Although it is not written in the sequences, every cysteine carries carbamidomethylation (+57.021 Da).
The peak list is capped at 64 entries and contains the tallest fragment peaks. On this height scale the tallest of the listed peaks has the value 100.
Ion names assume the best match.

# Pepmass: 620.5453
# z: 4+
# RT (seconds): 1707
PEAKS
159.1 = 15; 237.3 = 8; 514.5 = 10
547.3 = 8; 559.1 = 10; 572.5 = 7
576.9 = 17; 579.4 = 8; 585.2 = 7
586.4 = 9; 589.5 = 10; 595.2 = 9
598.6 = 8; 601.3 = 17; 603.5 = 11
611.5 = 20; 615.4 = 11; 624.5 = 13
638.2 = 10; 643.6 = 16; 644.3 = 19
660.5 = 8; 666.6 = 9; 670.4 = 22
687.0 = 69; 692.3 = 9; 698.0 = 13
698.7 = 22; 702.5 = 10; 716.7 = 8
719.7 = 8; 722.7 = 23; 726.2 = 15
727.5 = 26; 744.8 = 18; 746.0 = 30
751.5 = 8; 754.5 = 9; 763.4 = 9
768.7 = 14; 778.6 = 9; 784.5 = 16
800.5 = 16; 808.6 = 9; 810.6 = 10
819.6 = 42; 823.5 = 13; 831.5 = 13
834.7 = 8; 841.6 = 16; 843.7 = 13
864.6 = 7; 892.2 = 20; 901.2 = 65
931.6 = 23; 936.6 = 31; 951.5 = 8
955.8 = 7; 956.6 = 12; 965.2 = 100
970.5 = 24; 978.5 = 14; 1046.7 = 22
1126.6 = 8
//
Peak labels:
y6+	808.6
y8+ +GI	978.5
y9++ +N[+0.9840]	547.3
y11++ +PG	624.5
y12++ +R	702.5
y13++ +S	746.0
y14++ +F	819.6
y15++ +Y	901.2
y16++ +A	936.6
y17++ +G	965.2
y18++ +Y	1046.7
b2+ +SA	159.1
b15++	751.5
b22+++	778.6
y17-H2O++	955.8
Match: SAAGTYGAYFSRPGN[+0.9840]GICHQVHK
Certainty: high
Other possibilities: none
Molecular formula: C108H159N33O33S
Monoisotopic mass: 2478.1499 Da
Precursor error: +0.9 ppm
Intensity explained: 36%
Bonds covered: 13 of 22
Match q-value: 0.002
Precursor neutral mass: 2478.152 Da
Residues the ladder does not order: S1-A2, A3-T5, P13-G14, G16-I17, C18-H22

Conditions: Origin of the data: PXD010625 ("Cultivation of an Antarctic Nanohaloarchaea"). Conditions of this sample: run type: fraction series; organism: Candidatus Nanohaloarchaeum antarcticus with Halorubrum lacusprofundi (enrichment co-culture); material: cells (whole cell protein extract); extract: SDS-PAGE gel slice, in-gel trypsin digest; fraction: gel slice 95-175 kDa. Digested with trypsin. The instrument used was Orbitrap Fusion Lumos. MS2 resolution: low (0.5 m/z tolerance).